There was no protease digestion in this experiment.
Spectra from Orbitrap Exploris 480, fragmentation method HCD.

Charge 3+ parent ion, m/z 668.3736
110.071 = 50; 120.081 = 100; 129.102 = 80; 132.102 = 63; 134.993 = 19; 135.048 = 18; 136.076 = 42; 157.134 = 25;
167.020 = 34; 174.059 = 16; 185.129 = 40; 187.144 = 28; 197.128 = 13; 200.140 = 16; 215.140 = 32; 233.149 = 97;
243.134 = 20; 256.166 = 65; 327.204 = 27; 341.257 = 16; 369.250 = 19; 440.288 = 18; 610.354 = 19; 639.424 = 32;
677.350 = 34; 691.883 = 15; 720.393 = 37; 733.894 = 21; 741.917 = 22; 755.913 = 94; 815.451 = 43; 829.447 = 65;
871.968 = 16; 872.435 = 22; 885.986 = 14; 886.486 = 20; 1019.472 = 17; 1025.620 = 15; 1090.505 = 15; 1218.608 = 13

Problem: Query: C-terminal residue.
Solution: Residue: leucine or isoleucine (L/I).

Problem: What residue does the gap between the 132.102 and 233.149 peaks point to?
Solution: A residue mass of 101.048, that of threonine (T), matches the observed gap of 101.047.

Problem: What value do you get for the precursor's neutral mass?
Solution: Applying (m/z − 1.00728) × 3 yields 2002.099 Da.

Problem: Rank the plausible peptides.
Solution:
1. LAALAKAPFAAHGYGAFLTL 99%

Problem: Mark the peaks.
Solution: H immonium at 110.071, F immonium at 120.081, y1 at 132.102, Y immonium at 136.076, a2 at 157.134, b2 at 185.129, internal AK at 200.140, y2-H2O at 215.140, y2 at 233.149, b3 at 256.166, internal AALA at 327.204, a4 at 341.257, b4 at 369.250, b5 at 440.288, b13²⁺ at 610.354, b7 at 639.424, b14²⁺ at 691.883, b15²⁺ at 720.393, b16²⁺ at 755.913, b17²⁺ at 829.447, b18²⁺ at 885.986, b18²⁺ iso1 at 886.486, b11 at 1025.620